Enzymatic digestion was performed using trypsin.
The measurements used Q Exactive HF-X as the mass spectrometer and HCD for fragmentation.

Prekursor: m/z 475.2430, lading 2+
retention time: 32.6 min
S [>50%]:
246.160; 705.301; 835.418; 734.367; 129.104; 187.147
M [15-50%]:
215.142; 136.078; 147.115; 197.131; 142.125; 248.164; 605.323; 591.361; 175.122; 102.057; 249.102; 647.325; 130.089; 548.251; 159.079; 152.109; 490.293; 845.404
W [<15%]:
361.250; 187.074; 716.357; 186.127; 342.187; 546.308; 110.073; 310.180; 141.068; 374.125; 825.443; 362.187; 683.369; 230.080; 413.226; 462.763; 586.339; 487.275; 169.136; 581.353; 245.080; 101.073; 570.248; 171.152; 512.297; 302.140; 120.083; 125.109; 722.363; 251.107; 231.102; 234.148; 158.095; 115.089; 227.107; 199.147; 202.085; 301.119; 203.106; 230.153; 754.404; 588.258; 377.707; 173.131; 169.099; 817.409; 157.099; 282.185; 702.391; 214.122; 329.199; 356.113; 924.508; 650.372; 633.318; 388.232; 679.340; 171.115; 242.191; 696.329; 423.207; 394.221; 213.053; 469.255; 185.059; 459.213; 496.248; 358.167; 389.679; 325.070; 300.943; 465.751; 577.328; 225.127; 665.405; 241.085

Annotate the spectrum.
- 147.12: y1 +K
- 310.18: y2 +Y
- 591.36: y5 +PAL
- 230.08: b2 +ND
- 129.10: y1-H2O
- 130.09: y1-NH3
- 702.39: y6-H2O
- 213.05: b2-NH3
- 202.09: a2
- 102.06: imm E
- 136.08: imm Y

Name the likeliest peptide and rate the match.
1) NDEPALYK (prob. 99%)
Further peaks fit a co-eluting peptide: GENVVVAAHGNSLR (3+), giving y1 175.12, b2 187.07, b3 301.12, y5 546.31, y6 683.37, y7 754.40, y8 825.44, y9 924.51